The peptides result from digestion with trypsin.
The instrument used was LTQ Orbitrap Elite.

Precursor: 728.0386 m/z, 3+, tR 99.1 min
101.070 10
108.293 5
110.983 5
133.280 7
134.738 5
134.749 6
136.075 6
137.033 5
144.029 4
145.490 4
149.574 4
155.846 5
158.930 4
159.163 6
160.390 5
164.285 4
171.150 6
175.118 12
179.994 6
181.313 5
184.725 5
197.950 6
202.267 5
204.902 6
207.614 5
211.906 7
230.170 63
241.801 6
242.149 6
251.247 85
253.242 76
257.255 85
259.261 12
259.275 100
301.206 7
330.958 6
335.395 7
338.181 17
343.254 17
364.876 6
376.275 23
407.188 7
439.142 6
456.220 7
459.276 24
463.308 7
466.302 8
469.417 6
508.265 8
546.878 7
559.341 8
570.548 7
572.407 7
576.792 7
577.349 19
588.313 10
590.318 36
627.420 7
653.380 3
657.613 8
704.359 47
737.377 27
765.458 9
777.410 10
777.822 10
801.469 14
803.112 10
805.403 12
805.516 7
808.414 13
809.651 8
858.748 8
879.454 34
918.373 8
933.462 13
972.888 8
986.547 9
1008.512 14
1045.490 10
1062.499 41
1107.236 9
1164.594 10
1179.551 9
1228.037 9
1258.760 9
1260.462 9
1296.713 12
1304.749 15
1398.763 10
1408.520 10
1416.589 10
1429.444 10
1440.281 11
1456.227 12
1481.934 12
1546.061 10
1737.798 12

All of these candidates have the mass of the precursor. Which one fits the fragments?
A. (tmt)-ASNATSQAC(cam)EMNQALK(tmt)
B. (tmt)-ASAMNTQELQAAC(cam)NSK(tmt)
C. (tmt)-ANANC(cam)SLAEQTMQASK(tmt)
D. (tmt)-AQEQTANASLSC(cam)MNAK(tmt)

Option B, (tmt)-ASAMNTQELQAAC(cam)NSK(tmt). Count of matched b and y ions: 3 for A, 13 for B, 3 for C and 2 for D.

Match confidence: 99%
Peaks accounted for: 376.275 y1+; 463.308 y2+; 577.349 y3+; 737.377 y4+; 808.414 y5+; 879.454 y6+; 301.206 b1+; 459.276 b3+; 590.318 b4+; 704.359 b5+; 805.403 b6+; 933.462 b7+; 1062.499 b8+; 559.341 y3-H2O+; 1045.490 b8-NH3+; 777.410 a6+; 101.070 Q immonium; 230.170 whole tag